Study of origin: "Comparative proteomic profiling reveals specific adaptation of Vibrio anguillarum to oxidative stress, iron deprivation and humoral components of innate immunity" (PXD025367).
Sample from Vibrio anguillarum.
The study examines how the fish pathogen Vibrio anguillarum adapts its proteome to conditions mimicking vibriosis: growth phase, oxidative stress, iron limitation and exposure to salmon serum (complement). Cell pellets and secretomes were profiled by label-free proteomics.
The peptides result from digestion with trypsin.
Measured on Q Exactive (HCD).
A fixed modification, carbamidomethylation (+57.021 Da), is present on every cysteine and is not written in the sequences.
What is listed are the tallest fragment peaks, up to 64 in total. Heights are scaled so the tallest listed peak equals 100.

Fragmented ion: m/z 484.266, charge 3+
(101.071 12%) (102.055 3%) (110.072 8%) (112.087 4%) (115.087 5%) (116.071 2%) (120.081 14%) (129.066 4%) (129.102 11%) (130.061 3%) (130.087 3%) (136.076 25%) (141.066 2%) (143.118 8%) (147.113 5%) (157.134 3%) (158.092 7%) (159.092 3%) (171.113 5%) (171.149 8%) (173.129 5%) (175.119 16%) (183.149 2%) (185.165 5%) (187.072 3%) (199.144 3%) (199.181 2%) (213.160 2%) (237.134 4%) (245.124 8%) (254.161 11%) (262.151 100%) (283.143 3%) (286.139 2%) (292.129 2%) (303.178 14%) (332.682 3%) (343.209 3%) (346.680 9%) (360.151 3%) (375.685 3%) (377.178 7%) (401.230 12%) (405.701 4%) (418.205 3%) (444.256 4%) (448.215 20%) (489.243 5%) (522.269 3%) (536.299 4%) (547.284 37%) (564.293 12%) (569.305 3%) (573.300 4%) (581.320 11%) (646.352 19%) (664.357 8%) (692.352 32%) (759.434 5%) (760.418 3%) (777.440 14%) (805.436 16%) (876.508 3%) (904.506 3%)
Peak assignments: y1 at 175.12; y2 at 262.15; y3 at 377.18; y4 at 448.22; y5 at 547.28; y6 at 646.35; y7 at 759.43; b2 at 254.16; b3 at 401.23; b4 at 564.29; b5 at 692.35; b5²⁺ at 346.68; b6 at 805.44; b7 at 904.51; y1-NH3 at 158.09; y2-NH3 at 245.12; y3-NH3 at 360.15; b2-NH3 at 237.13; a4 at 536.30; a5 at 664.36; a6 at 777.44; a7 at 876.51; int VA-CO at 143.12; int VA at 171.11; int VV-CO at 171.15; int IV-CO at 185.17; int AD at 187.07; int VV at 199.14; int IV at 213.16; int VAD at 286.14; int YQ at 292.13; imm. Q at 101.07; imm. R-NH3 at 112.09; imm. F at 120.08; imm. Y at 136.08
Candidates, best first:
1) RPFYQIVVADSR (near certain)
Modifications: none
Formula: C66H103N19O18
Explained intensity: 78%
Bonds covered: 10 of 11
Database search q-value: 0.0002
Source protein: Small ribosomal subunit protein bS16 (rpsP, A0A191W1J5)
Protein positions: 14-25
Taxon: Vibrio anguillarum
Neutral mass: 1449.776 Da